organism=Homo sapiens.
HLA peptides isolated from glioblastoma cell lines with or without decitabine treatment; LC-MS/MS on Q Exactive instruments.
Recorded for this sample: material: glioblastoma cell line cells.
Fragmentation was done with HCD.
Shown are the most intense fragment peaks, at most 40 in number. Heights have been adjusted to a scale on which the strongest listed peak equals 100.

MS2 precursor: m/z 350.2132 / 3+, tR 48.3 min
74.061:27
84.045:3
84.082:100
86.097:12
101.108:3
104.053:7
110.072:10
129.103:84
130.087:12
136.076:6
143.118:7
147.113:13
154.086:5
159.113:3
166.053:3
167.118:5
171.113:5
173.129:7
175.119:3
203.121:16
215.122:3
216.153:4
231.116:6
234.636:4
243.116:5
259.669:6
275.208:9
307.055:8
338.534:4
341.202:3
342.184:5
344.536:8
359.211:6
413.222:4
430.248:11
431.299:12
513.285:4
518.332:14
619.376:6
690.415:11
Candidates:
  KMVATSGVKK, almost certain
Modifications: none; Chemical formula: C45H85N13O13S; Error: +6.4 ppm; Source protein: Origin recognition complex subunit 6 (ORC6, Q9Y5N6); Organism: Homo sapiens; Measured neutral mass: 1047.618 Da; Order not shown by the fragments: K1-V3, G7-V8
Marked peaks:
74.061:27 (y1++)
84.045:3 (n/a)
84.082:100 (K-NH3 immonium)
86.097:12 (n/a)
101.108:3 (a1+)
104.053:7 (M immonium)
110.072:10 (n/a)
129.103:84 (y1-H2O+)
130.087:12 (y1-NH3+)
136.076:6 (n/a)
143.118:7 (n/a)
147.113:13 (y1+)
154.086:5 (n/a)
159.113:3 (n/a)
166.053:3 (n/a)
167.118:5 (n/a)
171.113:5 (n/a)
173.129:7 (n/a)
175.119:3 (n/a)
203.121:16 (n/a)
215.122:3 (n/a)
216.153:4 (y4++)
231.116:6 (n/a)
234.636:4 (n/a)
243.116:5 (b2-NH3+)
259.669:6 (y5++)
275.208:9 (y2+)
307.055:8 (n/a)
338.534:4 (n/a)
341.202:3 (b3-H2O+)
342.184:5 (b3-NH3+)
344.536:8 (precursor-NH3+++)
359.211:6 (b3+)
413.222:4 (b4-NH3+)
430.248:11 (b4+)
431.299:12 (y4+)
513.285:4 (b5-H2O+)
518.332:14 (y5+)
619.376:6 (y6+)
690.415:11 (y7+)